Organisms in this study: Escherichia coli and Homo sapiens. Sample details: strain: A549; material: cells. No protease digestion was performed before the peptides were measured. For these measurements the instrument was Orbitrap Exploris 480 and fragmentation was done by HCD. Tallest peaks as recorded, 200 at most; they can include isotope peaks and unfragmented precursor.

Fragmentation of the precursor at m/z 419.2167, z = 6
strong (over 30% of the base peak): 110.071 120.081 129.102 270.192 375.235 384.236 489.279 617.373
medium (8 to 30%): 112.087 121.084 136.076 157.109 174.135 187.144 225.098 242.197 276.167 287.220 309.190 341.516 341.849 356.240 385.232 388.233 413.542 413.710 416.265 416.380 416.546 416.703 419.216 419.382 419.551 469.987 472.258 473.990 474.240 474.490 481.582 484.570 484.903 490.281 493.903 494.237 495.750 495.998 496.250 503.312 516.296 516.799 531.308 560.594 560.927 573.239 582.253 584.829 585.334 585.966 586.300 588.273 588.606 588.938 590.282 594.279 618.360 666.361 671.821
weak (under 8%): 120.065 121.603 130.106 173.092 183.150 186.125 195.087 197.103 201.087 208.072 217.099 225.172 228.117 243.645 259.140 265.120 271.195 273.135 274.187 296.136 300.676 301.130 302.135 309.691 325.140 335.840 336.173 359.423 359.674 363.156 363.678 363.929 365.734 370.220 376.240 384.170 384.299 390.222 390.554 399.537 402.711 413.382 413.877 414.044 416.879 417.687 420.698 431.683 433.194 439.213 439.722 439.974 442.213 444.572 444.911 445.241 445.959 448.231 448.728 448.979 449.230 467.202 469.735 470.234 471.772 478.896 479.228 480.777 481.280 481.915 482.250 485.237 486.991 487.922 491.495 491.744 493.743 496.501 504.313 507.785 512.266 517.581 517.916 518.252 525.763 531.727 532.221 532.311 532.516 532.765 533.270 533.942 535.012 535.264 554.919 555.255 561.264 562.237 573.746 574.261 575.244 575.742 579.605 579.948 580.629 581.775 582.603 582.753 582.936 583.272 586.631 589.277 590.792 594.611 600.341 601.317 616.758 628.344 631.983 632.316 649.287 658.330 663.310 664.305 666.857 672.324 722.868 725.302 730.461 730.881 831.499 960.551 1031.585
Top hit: RLNFSHGTHEYHAETIKNVRT (99%)
Share of listed intensity explained: 57%; Bonds covered: 17 of 20; Protein match: Pyruvate kinase PKM (PKM, P14618); Location: 73-93
Peak labels: 110.071 is immonium H | 112.087 is immonium R-NH3 | 120.065 is y_1+ | 120.081 is immonium F | 121.084 is immonium F M+1 | 136.076 is immonium Y | 173.092 is AE-CO internal | 195.087 is HG internal | 197.103 is SH-CO internal | 201.087 is AE internal | 225.098 is SH internal | 242.197 is a_2+ | 259.140 is y_2-NH3+ | 270.192 is b_2+ | 271.195 is b_2+ M+1 | 273.135 is YH-CO internal | 276.167 is y_2+ | 296.136 is HGT internal | 300.676 is y_5-NH3++ | 301.130 is YH internal | 302.135 is AET internal | 309.190 is y_5++ | 309.691 is y_5++ M+1 | 356.240 is a_3+ | 365.734 is y_6++ | 370.220 is NVR internal | 375.235 is y_3+ | 376.240 is y_3+ M+1 | 384.236 is b_3+ | 390.222 is y_10+++ | 390.554 is y_10+++ M+1 | 416.380 is precursor-NH3^6 | 416.546 is precursor-NH3^6 M+1 | 419.216 is precursor^6 | 419.382 is precursor^6 M+1 | 419.551 is precursor^6 M+2 | 433.194 is HGTH internal | 444.572 is y_11+++ | 448.231 is b_8-H2O++ | 448.728 is b_8-NH3++ | 449.230 is b_8-NH3++ M+1 | 471.772 is y_8-H2O++ | 472.258 is y_4-NH3+ | 480.777 is y_8++ | 481.280 is y_8++ M+1 | 489.279 is y_4+ | 490.281 is y_4+ M+1 | 493.903 is b_12+++ | 494.237 is b_12+++ M+1 | 503.312 is a_4+ | 504.313 is a_4+ M+1 | 507.785 is y_9-NH3++ | 516.296 is y_9++ | 516.799 is y_9++ M+1 | 517.581 is b_13+++ | 517.916 is b_13+++ M+1 | 518.252 is b_13+++ M+2 | 525.763 is b_9++ | 531.308 is b_4+ | 532.311 is b_4+ M+1 | 533.270 is y_13+++ | 560.594 is b_14+++ | 560.927 is b_14+++ M+1 | 561.264 is b_14+++ M+2 | 581.775 is b_10-NH3++ | 584.829 is y_10++ | 585.334 is y_10++ M+1 | 585.966 is y_15+++ | 586.300 is y_15+++ M+1 | 586.631 is y_15+++ M+2 | 590.282 is b_10++ | 594.279 is b_15+++ | 594.611 is b_15+++ M+1 | 600.341 is y_5-NH3+ | 601.317 is b_5-NH3+ | 617.373 is y_5+ | 631.983 is b_16+++ | 632.316 is b_16+++ M+1 | 663.310 is b_11-NH3++ | 666.361 is y_11++ | 666.857 is y_11++ M+1 | 671.821 is b_11++ | 672.324 is b_11++ M+1 | 730.461 is y_6+ | 730.881 is y_12++ | 831.499 is y_7+ | 960.551 is y_8+ | 1031.585 is y_9+